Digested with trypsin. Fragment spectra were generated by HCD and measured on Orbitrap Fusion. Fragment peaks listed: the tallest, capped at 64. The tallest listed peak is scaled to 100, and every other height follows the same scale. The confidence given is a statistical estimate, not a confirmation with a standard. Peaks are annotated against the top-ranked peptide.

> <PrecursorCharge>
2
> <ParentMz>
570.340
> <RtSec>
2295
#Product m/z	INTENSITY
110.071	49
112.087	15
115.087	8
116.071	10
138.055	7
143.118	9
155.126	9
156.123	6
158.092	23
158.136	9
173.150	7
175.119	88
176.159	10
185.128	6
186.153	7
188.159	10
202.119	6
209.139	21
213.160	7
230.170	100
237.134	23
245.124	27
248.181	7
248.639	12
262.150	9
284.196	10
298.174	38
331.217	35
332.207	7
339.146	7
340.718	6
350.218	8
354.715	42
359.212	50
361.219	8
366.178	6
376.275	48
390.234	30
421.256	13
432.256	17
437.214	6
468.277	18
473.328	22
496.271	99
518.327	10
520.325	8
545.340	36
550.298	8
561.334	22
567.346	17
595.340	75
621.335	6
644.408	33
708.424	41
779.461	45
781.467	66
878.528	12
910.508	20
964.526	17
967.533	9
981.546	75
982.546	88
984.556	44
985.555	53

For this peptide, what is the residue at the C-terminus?
Residue: arginine (R).

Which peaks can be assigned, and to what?
mz,ion
110.071,imm(H)
112.087,imm(R-NH3)
158.092,y(1)-NH3
175.119,y(1)
185.128,LA internal
209.139,HV-CO internal
213.160,VL internal
230.170,whole tag
237.134,HV internal
245.124,y(2)-NH3
262.150,y(2)
284.196,VLA internal
331.217,a(1)
350.218,HVL internal
354.715,b(4)^2+
359.212,b(1)
361.219,y(3)
390.234,b(5)^2+
421.256,HVLA internal
432.256,y(4)
468.277,a(2)
496.271,b(2)
545.340,y(5)
561.334,parent-H2O^2+
567.346,a(3)
595.340,b(3)
644.408,y(6)
708.424,b(4)
779.461,b(5)
781.467,y(7)
878.528,b(6)

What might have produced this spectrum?
[TMT6plex]-EHVLAVSR - 99%

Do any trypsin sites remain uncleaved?
Zero.

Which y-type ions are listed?
y1, y2, y3, y4, y5, y6 and y7.